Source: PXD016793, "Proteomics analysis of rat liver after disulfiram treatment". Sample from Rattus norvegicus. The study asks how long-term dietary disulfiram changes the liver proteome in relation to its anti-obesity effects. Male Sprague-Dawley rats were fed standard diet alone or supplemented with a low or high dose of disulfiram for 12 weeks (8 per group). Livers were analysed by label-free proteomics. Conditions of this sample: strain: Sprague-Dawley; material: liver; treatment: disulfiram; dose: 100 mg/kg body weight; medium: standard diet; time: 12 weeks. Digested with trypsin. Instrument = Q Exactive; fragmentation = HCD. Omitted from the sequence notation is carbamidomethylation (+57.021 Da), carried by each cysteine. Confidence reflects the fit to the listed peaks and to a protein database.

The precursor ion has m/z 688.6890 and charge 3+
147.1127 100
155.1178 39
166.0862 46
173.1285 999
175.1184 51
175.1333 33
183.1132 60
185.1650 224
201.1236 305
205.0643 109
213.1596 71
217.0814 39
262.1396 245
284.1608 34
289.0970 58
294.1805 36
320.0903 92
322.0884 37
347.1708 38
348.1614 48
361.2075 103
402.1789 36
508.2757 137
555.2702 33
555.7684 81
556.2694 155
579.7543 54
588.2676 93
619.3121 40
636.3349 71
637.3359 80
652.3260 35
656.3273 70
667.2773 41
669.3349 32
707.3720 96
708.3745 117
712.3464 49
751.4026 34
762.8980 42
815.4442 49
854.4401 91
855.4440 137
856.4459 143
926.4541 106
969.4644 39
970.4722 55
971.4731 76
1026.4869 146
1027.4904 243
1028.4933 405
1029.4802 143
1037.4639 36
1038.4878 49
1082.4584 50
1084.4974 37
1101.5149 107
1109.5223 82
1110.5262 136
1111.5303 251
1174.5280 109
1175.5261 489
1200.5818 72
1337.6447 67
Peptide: LVGCAIIHVNGDSPEEVVR (90%)
Mods: only the fixed ones; Chemical formula: C88H146N26O29S; Share of listed intensity explained: 11%; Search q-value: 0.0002; Observed mass: 2063.045 Da
Peak annotations:
175.1184	y1
1101.5149	y10
1200.5818	y11
1337.6447	y12
926.4541	y17^2
213.1596	b2
969.4644	y9-H2O
1084.4974	y10-NH3
185.1650	a2
Apparently also in the isolation window: TVM[+15.9949]GDFAQFVDK [z=2] - y1 147.1127, b2 201.1236, y2 262.1396, b3 348.1614, y3 361.2075, y4 508.2757, y5 636.3349, b6 667.2773, y6 707.3720, y7 854.4401, y9 1026.4869